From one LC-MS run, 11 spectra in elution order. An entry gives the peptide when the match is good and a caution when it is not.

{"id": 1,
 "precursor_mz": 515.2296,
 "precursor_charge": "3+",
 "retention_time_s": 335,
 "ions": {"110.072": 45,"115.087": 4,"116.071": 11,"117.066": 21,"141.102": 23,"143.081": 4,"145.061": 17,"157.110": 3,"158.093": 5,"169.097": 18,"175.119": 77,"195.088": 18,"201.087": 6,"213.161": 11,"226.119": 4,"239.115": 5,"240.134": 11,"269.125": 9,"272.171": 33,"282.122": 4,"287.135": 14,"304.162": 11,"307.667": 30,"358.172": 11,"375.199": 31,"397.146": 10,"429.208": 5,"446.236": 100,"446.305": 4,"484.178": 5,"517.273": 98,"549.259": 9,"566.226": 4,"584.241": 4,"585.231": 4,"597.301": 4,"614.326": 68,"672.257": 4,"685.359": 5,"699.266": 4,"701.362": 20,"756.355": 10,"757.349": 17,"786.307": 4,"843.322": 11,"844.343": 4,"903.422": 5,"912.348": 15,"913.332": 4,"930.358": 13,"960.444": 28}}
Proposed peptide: no reliable match

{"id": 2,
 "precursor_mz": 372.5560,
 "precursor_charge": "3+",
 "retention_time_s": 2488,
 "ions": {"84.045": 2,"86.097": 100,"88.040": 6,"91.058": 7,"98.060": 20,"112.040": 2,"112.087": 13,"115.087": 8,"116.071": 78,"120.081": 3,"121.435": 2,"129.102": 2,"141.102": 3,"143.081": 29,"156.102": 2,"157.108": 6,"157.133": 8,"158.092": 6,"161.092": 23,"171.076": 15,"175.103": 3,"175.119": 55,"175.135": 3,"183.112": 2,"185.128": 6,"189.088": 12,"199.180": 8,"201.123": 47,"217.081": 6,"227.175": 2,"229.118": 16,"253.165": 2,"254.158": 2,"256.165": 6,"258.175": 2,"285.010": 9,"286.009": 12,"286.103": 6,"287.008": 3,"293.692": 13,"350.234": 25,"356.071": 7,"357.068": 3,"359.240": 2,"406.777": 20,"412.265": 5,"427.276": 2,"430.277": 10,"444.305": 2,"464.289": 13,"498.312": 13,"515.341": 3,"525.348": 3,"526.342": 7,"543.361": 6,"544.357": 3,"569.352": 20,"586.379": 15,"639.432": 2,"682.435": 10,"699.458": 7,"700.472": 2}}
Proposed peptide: unidentified

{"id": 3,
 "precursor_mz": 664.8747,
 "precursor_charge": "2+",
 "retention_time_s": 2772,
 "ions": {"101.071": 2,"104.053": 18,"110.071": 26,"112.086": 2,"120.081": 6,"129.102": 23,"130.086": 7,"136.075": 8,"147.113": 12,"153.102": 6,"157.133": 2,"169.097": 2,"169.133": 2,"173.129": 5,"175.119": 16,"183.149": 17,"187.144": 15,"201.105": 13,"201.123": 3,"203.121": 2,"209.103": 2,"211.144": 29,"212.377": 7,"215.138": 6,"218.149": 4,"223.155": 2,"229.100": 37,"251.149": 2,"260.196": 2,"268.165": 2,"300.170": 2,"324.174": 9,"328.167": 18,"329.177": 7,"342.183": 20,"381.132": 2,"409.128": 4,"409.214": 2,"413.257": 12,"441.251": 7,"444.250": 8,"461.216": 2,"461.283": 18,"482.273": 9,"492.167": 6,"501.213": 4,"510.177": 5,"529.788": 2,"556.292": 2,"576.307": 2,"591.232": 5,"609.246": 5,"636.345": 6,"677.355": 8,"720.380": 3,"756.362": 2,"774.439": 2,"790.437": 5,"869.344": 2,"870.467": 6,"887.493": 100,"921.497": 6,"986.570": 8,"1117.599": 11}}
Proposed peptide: LPMVPISESARK isolated at M+1
Probability: 99%
Lower-ranked matches: none
Fragment ions: {"y8": 887.49, "int PM": 229.10, "b2": 211.14, "y1-H2O": 129.10, "b3": 342.18, "Imm-M": 104.05, "y4": 461.28, "int PMV": 328.17, "a2": 183.15, "int PM-CO": 201.11, "a4": 413.26, "y1": 147.11, "y10": 1117.60, "b3-H2O": 324.17, "y8++": 444.25, "y9": 986.57, "y6": 677.36, "b4": 441.25, "y1-NH3": 130.09, "y8-NH3": 870.47, "int IS-CO": 173.13, "y7": 790.44, "int IS": 201.12, "Imm-R-NH3": 112.09}

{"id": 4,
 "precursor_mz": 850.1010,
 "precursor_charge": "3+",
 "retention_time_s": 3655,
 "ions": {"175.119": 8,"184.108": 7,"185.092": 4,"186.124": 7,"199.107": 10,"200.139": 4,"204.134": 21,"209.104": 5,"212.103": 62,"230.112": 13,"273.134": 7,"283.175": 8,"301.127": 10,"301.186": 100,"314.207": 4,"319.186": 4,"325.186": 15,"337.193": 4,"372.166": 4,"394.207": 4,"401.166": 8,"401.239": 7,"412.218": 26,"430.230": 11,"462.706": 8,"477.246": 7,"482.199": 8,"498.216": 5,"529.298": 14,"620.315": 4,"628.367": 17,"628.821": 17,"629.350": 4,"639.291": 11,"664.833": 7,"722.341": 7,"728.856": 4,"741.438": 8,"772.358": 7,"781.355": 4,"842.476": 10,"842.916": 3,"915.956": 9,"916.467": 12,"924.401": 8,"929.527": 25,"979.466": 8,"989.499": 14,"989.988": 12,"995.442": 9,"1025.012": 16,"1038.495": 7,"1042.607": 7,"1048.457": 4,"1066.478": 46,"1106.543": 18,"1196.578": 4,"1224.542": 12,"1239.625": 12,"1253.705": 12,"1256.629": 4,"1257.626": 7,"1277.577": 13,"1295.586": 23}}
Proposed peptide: none found

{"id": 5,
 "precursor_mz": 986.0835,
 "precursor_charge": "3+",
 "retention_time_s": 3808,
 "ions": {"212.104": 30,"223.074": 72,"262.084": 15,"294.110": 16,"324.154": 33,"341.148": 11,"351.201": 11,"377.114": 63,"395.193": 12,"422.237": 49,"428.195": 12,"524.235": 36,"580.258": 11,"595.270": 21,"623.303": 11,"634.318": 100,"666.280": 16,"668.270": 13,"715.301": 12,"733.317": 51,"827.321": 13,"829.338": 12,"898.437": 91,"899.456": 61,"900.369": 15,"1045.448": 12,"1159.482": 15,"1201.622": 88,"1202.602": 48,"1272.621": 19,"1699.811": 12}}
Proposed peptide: TC(cam)DIKDPSQNINWTC(cam)PEGGGGPNYAGM(ox) isolated at M+1
Probability: 85%
Lower-ranked matches: anything else - 15%
Fragment ions: {"y2": 223.07, "b3": 377.11, "b6": 733.32, "int GGP": 212.10, "y3": 294.11, "b2": 262.08, "b10": 1159.48, "b8-NH3": 900.37, "y6": 668.27, "b9": 1045.45, "b6-H2O": 715.30, "b10++": 580.26, "int PEGG": 341.15}

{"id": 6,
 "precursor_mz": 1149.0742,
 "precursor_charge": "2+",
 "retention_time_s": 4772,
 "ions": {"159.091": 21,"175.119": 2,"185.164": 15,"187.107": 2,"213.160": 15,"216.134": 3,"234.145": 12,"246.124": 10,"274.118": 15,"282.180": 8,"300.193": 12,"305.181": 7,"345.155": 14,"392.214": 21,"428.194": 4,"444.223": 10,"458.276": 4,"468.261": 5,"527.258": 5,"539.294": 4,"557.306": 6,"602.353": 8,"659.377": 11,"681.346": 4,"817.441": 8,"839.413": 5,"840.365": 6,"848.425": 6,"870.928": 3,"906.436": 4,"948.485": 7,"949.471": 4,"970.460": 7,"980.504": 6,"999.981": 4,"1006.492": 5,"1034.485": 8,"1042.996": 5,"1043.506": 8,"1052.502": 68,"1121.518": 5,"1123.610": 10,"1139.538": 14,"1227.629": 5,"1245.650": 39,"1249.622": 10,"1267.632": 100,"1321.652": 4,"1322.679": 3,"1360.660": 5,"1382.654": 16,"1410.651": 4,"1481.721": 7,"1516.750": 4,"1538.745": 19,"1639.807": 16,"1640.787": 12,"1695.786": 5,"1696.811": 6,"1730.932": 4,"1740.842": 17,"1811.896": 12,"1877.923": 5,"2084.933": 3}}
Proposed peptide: IVSWATTGVDPSIMGTGPISASK, carrying a sodium ion in place of a proton (+21.982 Da) at an undetermined site
Probability: 90%
Lower-ranked matches: none
Fragment ions: {"b10": 1052.50, "y13": 1245.65, "y4": 392.21, "Imm-W": 159.09, "y16": 1538.75, "y18": 1740.84, "y17": 1639.81, "y14": 1382.65, "a2": 185.16, "b2": 213.16, "int SW": 274.12, "int SWA": 345.16, "b3": 300.19, "y2": 234.15, "y19": 1811.90, "y7": 659.38, "int SW-CO": 246.12, "int VSWA": 444.22, "y6": 602.35, "y9": 817.44, "b3-H2O": 282.18, "y21++ M+1": 1043.51, "b10-H2O": 1034.49, "y15": 1481.72, "y10": 948.49, "y3": 305.18, "b5": 557.31, "b17": 1695.79, "y21++": 1043.00, "b4-H2O": 468.26, "y13-H2O": 1227.63, "b5-H2O": 539.29, "y19++": 906.44, "y2-H2O": 216.13, "y18++": 870.93, "int VS": 187.11}

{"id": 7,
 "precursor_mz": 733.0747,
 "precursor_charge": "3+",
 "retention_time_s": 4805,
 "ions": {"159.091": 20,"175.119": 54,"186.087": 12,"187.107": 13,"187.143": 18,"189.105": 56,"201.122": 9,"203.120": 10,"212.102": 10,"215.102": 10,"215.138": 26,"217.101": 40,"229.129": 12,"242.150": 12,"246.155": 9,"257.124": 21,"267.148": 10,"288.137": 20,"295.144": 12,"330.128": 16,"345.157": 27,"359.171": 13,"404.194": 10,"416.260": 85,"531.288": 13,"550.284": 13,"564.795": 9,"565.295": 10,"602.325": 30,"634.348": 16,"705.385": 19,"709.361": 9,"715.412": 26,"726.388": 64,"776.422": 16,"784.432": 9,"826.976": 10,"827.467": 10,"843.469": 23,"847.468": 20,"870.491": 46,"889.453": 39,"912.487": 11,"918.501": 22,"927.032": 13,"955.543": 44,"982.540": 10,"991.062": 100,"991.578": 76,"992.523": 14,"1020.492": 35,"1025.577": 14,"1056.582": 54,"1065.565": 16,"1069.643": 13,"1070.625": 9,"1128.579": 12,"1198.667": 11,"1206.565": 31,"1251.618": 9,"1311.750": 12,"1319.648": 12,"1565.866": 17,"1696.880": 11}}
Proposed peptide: no peptide assigned

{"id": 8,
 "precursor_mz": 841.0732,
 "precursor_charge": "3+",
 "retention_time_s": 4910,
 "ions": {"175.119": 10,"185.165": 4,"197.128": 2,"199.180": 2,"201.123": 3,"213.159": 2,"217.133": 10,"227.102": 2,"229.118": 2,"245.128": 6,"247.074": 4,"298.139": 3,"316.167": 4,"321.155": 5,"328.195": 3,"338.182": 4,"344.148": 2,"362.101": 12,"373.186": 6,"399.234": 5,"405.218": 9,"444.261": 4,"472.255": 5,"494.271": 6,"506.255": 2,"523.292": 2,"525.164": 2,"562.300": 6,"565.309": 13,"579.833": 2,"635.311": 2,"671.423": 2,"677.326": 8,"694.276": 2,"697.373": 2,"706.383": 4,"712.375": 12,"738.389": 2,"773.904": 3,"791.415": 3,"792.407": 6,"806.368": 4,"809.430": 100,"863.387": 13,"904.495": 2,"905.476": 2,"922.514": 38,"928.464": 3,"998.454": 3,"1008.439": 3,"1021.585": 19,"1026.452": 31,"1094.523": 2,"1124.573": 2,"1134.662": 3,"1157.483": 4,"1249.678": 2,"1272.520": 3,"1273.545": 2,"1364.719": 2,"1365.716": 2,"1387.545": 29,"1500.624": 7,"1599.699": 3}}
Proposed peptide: KGAAAYDEGYMDDLIVPC(cam)AGVFR isolated at M+3
Probability: 90%
Lower-ranked matches: none
Fragment ions: {"b10": 1026.45, "b13": 1387.55, "b9": 863.39, "int MDD": 362.10, "y1": 175.12, "b7": 677.33, "b14": 1500.62, "b6": 562.30, "b5": 399.23, "b8": 806.37, "b11": 1157.48, "b10-H2O": 1008.44, "a10": 998.45, "b4": 328.20, "b12": 1272.52, "b13++": 694.28, "y8": 905.48, "int YMDD": 525.16}

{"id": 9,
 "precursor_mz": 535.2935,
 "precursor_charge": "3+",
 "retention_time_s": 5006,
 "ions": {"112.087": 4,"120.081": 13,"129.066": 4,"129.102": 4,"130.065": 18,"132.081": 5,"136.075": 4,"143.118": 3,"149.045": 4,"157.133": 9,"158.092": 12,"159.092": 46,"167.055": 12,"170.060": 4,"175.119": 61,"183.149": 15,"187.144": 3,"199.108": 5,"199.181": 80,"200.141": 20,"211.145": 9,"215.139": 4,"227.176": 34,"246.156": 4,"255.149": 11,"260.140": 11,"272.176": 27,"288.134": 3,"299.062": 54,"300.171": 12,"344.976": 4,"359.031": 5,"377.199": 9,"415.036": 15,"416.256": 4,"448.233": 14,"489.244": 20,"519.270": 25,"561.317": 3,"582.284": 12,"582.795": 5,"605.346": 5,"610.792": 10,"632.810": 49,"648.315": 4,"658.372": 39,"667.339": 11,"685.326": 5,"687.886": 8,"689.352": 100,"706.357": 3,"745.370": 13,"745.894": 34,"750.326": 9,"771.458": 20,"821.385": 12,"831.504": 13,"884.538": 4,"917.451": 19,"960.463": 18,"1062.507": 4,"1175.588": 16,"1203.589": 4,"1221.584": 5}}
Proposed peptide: not identified

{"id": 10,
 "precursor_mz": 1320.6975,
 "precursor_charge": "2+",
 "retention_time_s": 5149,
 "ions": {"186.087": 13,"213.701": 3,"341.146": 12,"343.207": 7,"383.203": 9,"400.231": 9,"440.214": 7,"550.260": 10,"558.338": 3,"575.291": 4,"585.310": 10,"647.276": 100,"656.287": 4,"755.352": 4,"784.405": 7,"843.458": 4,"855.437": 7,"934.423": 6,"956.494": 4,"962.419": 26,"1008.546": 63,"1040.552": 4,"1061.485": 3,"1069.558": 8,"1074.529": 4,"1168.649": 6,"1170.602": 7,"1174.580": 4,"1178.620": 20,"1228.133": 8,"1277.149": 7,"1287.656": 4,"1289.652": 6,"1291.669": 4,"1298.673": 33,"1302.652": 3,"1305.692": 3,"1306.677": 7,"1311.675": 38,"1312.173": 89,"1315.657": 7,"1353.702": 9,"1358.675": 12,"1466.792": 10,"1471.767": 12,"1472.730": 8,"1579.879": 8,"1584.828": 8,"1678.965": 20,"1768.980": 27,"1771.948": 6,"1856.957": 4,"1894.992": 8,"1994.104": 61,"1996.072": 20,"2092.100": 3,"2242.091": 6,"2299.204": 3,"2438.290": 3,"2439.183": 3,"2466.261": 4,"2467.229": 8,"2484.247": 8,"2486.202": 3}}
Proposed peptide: ANVPAGDVSEVILGQVLTAAQGQGPAR, carrying a sodium ion in place of a proton (+21.982 Da) at an undetermined site
Probability: 90%
Lower-ranked matches: none
Fragment ions: {"b7": 647.28, "precursor-NH3++": 1312.17, "y20": 1994.10, "precursor-H2O++": 1311.68, "b10": 962.42, "y17": 1678.97, "y24++": 1178.62, "b2": 186.09, "y15": 1466.79, "y6": 585.31, "y4-NH3": 383.20, "y4": 400.23, "y14": 1353.70, "y25++": 1228.13, "y16": 1579.88, "y11": 1069.56, "b15": 1472.73, "y3": 343.21, "y8": 784.41, "y9": 855.44, "a10": 934.42, "y12": 1168.65, "b13": 1287.66, "b19": 1856.96, "y10": 956.49, "b12": 1174.58, "b26": 2466.26, "y25-NH3": 2438.29, "b11": 1061.49}

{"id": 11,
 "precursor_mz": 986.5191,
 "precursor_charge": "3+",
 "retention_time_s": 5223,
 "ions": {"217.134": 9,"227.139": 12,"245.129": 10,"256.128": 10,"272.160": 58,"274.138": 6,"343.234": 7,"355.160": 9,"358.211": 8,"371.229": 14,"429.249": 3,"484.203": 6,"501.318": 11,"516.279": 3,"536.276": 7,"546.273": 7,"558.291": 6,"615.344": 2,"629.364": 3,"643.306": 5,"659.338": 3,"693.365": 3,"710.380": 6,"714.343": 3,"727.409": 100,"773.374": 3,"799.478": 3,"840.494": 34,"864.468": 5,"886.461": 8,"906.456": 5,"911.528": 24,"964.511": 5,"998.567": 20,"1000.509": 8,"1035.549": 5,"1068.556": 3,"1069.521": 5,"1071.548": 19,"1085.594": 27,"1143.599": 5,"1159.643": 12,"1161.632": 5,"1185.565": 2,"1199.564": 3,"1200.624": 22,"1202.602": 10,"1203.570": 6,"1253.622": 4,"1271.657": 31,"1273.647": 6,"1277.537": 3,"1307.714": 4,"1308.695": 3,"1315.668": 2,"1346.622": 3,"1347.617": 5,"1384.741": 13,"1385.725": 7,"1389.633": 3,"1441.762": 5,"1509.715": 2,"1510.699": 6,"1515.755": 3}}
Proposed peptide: GAIIP(ox)FIAETGGINAMIADSSALPEQVVR isolated at M+1
Probability: 99%
Lower-ranked matches: none
Fragment ions: {"y6": 727.41, "int SAL": 272.16, "y7": 840.49, "y12": 1271.66, "y10": 1085.59, "y8": 911.53, "y11": 1200.62, "y9": 998.57, "y13": 1384.74, "int IP(ox)": 227.14, "y4": 501.32, "int MI": 245.13, "int PEQ": 355.16, "y6-NH3": 710.38, "b12": 1143.60, "y19++": 964.51, "b15": 1441.76, "y14": 1515.76, "b8": 799.48, "b11-H2O": 1068.56, "b6": 615.34}

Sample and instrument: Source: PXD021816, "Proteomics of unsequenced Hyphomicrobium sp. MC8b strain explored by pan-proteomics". The sample was taken from Hyphomicrobium sp. MC8b. Recorded for this sample: strain: MC8b; material: cells; medium: mineral minimal medium; time: exponential phase; genome: PRJEB40967. The protease used was trypsin. Instrument | Q Exactive HF.